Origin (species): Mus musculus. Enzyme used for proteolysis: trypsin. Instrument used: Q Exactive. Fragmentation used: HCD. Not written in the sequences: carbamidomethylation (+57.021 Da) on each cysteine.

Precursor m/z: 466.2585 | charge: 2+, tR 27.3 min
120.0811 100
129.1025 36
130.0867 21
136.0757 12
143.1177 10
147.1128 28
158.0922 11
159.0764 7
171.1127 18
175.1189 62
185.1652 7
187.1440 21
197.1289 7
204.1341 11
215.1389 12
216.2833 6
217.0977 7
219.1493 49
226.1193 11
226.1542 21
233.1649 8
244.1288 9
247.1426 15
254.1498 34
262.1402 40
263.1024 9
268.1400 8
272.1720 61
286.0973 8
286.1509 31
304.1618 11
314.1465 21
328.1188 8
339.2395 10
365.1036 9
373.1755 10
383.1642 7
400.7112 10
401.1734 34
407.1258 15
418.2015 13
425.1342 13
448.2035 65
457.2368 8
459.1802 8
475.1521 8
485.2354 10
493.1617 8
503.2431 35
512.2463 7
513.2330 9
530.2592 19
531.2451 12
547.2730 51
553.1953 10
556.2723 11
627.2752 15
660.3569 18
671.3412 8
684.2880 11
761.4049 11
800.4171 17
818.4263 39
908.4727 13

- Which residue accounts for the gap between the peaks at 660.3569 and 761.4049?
  The spacing comes out at 101.0480. That corresponds to threonine (T), residue mass 101.0477.

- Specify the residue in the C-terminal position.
  K, that is, lysine.

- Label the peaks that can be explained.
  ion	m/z
y4	448.20
y5	547.27
y2	262.14
y8	818.43
y1-H2O	129.10
b3-H2O	254.15
y1	147.11
y1-NH3	130.09
b2	171.11
y6	660.36
y8-H2O	800.42
y7	761.40
y3-H2O	373.18
a2	143.12
y8-H2O 2+	400.71
y2-H2O	244.13

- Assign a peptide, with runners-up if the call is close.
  {"IGTLVGEDK": 0.99}

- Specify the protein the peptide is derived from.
  NADH dehydrogenase [ubiquinone] 1 alpha subcomplex subunit 12 (Ndufa12, Q7TMF3), residues 35 to 43.

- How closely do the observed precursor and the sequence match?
  The theoretical value, m/z 466.2584, yields a relative error of +0.3 ppm.

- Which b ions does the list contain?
  b2.